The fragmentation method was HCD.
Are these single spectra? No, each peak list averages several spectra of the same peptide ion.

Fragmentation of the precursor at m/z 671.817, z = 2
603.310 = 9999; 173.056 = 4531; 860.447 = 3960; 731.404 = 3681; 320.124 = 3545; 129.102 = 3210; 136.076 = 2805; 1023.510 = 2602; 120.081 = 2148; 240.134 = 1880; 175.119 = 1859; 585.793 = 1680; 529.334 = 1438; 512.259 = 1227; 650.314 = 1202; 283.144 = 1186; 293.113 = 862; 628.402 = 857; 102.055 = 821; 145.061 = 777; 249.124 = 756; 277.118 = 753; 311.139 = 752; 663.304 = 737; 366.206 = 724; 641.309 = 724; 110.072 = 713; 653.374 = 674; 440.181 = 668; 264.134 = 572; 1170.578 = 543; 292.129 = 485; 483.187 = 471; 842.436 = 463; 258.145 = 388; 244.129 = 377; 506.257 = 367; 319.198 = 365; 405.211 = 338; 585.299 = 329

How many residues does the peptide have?
Peptide length = 10 residues.

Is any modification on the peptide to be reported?
Yes. The peptide carries the following: carbamylation on the N-terminus.

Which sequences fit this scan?
[Carbamyl]-EFYEKPTTER, near certain, 99%

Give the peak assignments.
- immonium E, 102.055
- immonium F, 120.081
- immonium Y, 136.076
- a1, 145.061
- b1, 173.056
- y1, 175.119
- EK-H2O internal, 240.134
- EK internal, 258.145
- FY-CO internal, 283.144
- a2, 292.129
- YE internal, 293.113
- FY internal, 311.139
- b2, 320.124
- y6^2, 366.206
- y3, 405.211
- FYE internal, 440.181
- b3, 483.187
- y4, 506.257
- y8^2, 512.259
- y5-H2O, 585.299
- y9^2, 585.793
- y5, 603.310
- precursor-NH3^2, 663.304
- y6, 731.404
- y7-H2O, 842.436
- y7, 860.447
- y8, 1023.510
- y9, 1170.578

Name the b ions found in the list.
b1, b2 and b3.

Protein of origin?
Small ribosomal subunit protein bS21 (rpsU, P68679), residues 36 to 45.